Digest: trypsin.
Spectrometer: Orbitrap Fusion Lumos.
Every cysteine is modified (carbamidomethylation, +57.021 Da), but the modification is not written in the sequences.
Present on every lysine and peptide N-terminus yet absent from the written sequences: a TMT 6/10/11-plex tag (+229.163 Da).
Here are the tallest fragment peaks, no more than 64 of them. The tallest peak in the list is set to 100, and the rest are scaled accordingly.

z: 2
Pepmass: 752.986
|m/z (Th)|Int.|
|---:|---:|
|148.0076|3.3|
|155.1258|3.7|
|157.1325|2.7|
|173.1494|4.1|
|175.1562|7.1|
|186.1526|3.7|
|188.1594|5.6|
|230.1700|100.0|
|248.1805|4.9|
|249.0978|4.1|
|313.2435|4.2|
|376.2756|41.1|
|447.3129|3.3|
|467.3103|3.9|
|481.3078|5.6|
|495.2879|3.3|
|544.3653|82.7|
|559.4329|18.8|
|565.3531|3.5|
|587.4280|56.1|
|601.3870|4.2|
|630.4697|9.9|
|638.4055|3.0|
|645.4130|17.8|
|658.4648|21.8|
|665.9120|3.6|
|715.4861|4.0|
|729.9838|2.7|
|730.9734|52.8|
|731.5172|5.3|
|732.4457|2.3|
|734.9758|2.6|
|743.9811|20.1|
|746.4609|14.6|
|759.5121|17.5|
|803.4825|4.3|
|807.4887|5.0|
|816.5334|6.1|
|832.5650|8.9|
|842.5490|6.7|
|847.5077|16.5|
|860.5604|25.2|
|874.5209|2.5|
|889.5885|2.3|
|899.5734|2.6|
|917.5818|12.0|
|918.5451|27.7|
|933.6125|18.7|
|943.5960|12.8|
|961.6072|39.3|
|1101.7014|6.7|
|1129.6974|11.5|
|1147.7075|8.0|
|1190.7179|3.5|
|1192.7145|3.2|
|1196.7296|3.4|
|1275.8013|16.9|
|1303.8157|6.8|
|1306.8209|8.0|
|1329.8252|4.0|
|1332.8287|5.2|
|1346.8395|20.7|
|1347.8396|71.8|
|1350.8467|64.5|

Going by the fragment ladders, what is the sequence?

With m/z 752.986 and charge 2+, the precursor has a neutral mass of 1503.957 Da.

y series, reading in from the C-terminus, initial value water plus a proton (19.018):
y1 376.2756: +357.2578 = K(+229.16)
y2 447.3129: +71.0373 = A
y3 544.3653: +97.0524 = P
y4 645.4130: +101.0477 = T
y5 746.4609: +101.0479 = T
y6 847.5077: +101.0468 = T
y7 918.5451: +71.0374 = A
The gap from the last y ion to the whole peptide (MH+) is 586.42, which corresponds to K(+229.16) with the terminal +229.16

From a start of one proton (1.007), the b ions read from the N-terminal end:
b1 587.4280: +586.4207 = K(+229.16) with the terminal +229.16
b2 658.4648: +71.0368 = A
b3 759.5121: +101.0473 = T
b4 860.5604: +101.0483 = T
b5 961.6072: +101.0468 = T
b7 1129.6974: +168.0902 = maybe A + P; order not shown
MH+ - H2O - last b ion: 357.26 = K(+229.16)

For the matched peptide, KATTTPAK, the calculated mass is 1503.959 Da.

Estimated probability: 0.99
Assigned peaks:
230.1700  tag ion
376.2756  y1
447.3129  y2
481.3078  b5++
544.3653  y3
559.4329  a1
565.3531  b7++
587.4280  b1
630.4697  a2
645.4130  y4
658.4648  b2
731.5172  a3
743.9811  p-H2O++
746.4609  y5
759.5121  b3
832.5650  a4
842.5490  b4-H2O
847.5077  y6
860.5604  b4
918.5451  y7
933.6125  a5
943.5960  b5-H2O
961.6072  b5
1101.7014  a7
1129.6974  b7